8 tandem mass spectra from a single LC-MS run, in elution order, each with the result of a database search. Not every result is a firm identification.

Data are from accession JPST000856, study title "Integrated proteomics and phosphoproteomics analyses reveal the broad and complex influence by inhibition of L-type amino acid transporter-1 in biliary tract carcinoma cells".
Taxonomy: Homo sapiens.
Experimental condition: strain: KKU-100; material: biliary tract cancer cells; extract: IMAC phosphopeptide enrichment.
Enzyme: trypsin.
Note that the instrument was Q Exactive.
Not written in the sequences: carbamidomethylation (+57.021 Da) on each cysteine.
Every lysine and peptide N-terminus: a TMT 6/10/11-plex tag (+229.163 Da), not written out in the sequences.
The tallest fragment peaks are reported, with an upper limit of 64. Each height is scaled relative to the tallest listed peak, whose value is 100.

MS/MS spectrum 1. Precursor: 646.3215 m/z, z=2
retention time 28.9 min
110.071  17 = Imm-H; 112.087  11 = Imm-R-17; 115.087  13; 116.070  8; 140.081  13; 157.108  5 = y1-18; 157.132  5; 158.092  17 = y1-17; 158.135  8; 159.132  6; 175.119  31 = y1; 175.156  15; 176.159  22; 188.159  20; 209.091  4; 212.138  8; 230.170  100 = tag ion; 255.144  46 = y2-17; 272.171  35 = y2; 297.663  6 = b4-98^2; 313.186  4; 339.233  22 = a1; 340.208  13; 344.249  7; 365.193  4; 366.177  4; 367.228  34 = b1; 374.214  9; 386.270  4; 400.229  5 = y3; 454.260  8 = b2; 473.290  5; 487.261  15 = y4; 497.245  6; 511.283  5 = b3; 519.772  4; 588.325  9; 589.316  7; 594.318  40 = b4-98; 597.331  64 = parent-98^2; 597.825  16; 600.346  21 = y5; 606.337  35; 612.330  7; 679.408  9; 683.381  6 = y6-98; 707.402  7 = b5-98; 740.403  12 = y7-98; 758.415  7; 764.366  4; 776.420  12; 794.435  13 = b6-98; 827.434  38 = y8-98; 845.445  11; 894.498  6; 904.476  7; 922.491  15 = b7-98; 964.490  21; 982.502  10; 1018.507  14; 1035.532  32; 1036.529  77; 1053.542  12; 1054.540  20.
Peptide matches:
1. HSGT[Phospho]ISQPR (confidence 98%)
Molecular formula: C48[13C]4H88N16[15N]O19P
Backbone bonds with an ion: 8 of 8

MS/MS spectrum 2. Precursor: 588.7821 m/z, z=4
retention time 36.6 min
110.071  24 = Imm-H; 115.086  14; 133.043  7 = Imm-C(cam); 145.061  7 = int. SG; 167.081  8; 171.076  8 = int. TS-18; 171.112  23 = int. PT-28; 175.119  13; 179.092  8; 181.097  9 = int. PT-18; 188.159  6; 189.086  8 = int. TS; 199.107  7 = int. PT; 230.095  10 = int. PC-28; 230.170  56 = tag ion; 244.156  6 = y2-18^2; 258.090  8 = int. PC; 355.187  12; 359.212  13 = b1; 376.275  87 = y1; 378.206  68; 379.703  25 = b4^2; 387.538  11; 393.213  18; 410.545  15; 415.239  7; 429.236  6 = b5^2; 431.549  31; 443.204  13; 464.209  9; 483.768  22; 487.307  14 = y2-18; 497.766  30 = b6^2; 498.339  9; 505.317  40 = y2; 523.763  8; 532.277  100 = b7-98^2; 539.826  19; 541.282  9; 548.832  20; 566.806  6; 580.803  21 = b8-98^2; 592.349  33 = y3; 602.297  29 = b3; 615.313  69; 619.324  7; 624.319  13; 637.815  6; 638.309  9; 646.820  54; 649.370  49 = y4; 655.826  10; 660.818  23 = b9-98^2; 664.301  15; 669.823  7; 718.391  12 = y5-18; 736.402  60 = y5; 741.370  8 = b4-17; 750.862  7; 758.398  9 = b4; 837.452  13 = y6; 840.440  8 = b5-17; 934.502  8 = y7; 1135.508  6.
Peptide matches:
1. EQDRVHS[Phospho]PCPTSGSEK (confidence 99%)
Molecular formula: C88[13C]8H157N26[15N]2O36PS
Backbone bonds with an ion: 12 of 15

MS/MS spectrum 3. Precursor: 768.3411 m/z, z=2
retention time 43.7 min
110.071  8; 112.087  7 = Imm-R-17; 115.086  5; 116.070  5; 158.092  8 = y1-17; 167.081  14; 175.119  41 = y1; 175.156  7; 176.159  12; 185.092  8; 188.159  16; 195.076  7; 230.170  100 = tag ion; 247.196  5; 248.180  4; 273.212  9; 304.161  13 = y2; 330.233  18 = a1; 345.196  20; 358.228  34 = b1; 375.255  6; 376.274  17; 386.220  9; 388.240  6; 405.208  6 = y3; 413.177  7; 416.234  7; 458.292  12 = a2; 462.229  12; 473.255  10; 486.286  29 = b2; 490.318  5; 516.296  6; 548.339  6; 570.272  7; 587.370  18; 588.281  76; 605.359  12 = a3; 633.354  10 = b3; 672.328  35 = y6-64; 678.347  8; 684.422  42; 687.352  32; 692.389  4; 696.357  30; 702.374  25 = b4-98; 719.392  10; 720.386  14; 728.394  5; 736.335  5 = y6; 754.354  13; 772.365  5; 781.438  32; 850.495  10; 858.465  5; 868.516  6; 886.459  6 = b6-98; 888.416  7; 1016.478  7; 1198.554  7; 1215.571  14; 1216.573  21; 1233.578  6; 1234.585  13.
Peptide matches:
1. QQFS[Phospho]PSM[Oxidation]TER (confidence 55%)
2. QQFSPS[Phospho]M[Oxidation]TER (confidence 45%)
Same sequence; the site is what is uncertain.

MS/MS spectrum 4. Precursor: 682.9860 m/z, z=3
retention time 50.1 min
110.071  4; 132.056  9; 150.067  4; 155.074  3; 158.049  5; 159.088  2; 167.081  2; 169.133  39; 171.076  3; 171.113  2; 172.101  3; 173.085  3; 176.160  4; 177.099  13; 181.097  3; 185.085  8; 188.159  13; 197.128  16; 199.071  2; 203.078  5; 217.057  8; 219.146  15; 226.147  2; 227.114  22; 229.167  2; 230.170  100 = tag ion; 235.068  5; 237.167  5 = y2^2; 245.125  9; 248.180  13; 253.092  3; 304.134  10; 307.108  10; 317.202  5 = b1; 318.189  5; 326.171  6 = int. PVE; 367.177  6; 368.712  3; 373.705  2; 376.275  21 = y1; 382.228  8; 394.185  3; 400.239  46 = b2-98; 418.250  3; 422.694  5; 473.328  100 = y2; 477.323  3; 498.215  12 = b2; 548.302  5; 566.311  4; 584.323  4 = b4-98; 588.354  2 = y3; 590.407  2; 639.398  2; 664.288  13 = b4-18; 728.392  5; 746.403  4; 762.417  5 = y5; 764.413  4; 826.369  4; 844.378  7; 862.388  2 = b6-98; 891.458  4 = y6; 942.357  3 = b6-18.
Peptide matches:
1. ST[Phospho]PSPT[Phospho]PVESSDPK (confidence 50%)
2. ST[Phospho]PS[Phospho]PTPVESSDPK (confidence 40%)
Same sequence; the site is what is uncertain.

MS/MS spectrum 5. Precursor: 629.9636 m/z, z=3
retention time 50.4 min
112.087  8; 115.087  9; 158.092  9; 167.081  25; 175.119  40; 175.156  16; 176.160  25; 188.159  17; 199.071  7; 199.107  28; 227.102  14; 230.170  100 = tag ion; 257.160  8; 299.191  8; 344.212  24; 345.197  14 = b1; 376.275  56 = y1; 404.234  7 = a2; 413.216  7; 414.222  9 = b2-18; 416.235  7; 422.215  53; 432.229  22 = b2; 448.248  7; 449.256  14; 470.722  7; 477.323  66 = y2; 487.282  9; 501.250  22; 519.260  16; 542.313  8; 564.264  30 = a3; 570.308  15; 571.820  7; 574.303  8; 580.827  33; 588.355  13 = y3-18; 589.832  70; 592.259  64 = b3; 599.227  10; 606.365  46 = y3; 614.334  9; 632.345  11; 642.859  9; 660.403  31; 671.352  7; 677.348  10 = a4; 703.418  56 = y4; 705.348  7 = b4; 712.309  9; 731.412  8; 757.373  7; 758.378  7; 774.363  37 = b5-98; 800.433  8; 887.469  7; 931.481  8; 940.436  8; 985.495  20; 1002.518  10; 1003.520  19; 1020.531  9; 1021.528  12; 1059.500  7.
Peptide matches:
1. DSCIS[Phospho]PSEPETK (confidence 98%)
Molecular formula: C70[13C]8H129N16[15N]2O31PS
Backbone bonds with an ion: 8 of 11

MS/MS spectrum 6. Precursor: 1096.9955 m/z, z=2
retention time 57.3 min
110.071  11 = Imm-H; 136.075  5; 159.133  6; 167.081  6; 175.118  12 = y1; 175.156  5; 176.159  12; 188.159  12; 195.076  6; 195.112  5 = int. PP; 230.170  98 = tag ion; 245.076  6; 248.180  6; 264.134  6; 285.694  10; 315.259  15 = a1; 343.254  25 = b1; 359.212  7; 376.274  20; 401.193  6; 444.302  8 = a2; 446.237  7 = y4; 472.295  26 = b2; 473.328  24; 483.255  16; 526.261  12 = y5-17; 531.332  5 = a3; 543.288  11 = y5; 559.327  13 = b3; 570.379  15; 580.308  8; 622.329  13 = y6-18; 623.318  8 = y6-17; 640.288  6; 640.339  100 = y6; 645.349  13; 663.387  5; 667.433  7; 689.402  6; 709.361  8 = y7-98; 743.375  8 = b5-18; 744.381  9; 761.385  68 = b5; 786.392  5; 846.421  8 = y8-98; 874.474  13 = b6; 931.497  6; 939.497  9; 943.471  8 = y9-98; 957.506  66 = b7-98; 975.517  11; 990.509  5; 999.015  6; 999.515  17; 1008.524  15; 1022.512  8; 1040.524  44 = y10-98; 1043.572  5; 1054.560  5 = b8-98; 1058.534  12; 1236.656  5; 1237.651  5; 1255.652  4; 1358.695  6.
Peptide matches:
1. LESSDLT[Phospho]PPHS[Phospho]PPPSSR (confidence 99%)
Molecular formula: C85[13C]4H144N23[15N]O36P2
Backbone bonds with an ion: 9 of 16

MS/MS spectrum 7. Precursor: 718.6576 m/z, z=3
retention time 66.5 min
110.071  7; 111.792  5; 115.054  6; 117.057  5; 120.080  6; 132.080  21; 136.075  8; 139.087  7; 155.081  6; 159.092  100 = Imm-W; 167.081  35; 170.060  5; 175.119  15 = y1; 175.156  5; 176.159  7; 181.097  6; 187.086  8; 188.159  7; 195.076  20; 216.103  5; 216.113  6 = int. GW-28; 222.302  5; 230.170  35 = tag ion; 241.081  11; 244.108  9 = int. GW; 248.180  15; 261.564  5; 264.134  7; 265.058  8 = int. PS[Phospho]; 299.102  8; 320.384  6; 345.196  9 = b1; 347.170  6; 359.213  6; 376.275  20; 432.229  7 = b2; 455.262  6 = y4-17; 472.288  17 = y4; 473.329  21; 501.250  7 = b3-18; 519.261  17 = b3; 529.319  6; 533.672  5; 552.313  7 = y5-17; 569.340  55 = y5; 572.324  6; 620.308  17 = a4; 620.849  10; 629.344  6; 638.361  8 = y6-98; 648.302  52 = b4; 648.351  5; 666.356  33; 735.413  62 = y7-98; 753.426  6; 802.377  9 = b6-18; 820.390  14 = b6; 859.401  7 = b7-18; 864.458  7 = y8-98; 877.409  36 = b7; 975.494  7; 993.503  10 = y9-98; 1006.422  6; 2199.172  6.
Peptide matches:
1. DSSEATGWEEPS[Phospho]PPSIR (confidence 99%)
Molecular formula: C86[13C]4H138N22[15N]O36P
Backbone bonds with an ion: 9 of 16

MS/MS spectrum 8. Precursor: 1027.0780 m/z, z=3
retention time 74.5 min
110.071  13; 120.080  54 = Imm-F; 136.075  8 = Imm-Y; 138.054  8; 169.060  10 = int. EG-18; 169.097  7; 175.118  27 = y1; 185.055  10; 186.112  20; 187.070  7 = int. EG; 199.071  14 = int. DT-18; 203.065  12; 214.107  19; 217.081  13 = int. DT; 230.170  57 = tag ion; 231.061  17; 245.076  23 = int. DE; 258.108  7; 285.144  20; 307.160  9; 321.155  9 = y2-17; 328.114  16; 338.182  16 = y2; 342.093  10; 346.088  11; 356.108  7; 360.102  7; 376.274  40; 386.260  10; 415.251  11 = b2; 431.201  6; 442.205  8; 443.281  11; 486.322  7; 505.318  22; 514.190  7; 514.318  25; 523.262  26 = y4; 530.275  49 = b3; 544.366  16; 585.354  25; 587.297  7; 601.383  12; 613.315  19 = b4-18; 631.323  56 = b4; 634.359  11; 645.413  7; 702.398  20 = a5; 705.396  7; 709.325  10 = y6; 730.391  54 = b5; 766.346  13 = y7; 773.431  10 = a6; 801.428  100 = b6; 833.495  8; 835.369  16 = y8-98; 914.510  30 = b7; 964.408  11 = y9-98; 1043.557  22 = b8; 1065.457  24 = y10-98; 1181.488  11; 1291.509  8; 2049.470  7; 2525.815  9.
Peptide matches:
1. GQDTVAIEGFT[Phospho]DEEDTES[Phospho]GGEGQYR (confidence 95%)
Molecular formula: C118[13C]4H186N31[15N]O57P2
Backbone bonds with an ion: 12 of 24